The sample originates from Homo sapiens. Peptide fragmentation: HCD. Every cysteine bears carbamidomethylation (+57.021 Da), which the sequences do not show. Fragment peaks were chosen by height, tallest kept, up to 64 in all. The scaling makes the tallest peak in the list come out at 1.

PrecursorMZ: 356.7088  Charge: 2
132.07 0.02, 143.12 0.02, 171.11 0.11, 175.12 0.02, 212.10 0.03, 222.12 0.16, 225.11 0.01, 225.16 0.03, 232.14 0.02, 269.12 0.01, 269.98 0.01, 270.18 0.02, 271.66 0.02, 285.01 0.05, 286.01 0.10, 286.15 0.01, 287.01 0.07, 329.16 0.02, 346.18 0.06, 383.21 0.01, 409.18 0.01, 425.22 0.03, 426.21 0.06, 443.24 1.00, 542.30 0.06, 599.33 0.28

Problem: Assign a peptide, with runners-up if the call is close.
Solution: LGVPNGR
Est. probability: 0.99

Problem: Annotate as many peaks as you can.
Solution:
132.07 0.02 [?], 143.12 0.02 [a2], 171.11 0.11 [b2], 175.12 0.02 [y1], 212.10 0.03 [int PN], 222.12 0.16 [y4++], 225.11 0.01 [?], 225.16 0.03 [?], 232.14 0.02 [y2], 269.12 0.01 [int PNG], 269.98 0.01 [?], 270.18 0.02 [b3], 271.66 0.02 [y5++], 285.01 0.05 [?], 286.01 0.10 [?], 286.15 0.01 [?], 287.01 0.07 [?], 329.16 0.02 [y3-NH3], 346.18 0.06 [y3], 383.21 0.01 [?], 409.18 0.01 [?], 425.22 0.03 [y4-H2O], 426.21 0.06 [y4-NH3], 443.24 1.00 [y4], 542.30 0.06 [y5], 599.33 0.28 [y6]

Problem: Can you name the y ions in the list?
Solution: y1, y2, y3, y4, y5 and y6.

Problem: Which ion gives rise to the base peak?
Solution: m/z 443.24 is assigned as y4, that is, the last 4 residues (PNGR), charge 1+.